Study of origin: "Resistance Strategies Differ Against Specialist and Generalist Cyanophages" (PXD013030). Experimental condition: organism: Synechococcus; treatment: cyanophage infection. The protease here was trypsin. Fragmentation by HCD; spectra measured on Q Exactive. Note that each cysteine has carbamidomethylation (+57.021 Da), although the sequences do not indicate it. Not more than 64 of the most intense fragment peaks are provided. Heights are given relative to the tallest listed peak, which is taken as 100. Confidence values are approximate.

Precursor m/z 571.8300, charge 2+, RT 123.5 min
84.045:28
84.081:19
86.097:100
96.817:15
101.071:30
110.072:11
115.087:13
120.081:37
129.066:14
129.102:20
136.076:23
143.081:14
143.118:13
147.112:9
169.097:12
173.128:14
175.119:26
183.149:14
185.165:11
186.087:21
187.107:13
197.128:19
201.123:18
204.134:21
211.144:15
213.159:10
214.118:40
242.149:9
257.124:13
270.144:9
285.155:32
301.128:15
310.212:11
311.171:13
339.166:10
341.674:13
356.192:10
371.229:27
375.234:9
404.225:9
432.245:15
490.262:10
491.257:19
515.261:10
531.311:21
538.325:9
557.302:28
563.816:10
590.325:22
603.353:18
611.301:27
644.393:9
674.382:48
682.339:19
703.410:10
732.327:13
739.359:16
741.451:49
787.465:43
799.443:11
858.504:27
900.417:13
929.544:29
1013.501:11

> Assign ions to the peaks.
86.097 (imm L/I), 175.119 (y(1)), 214.118 (b(2)), 257.124 (int NAA), 285.155 (b(3)), 339.166 (b(4)-NH3), 356.192 (b(4)), 375.234 (y(3)), 490.262 (y(4)), 674.382 (y(6)), 787.465 (y(7)), 858.504 (y(8)), 929.544 (y(9))

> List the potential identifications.
VNAALALDVTR - 99%

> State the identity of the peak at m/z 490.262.
m/z 490.262 corresponds to y(4), i.e. the last 4 residues (DVTR), charge 1+.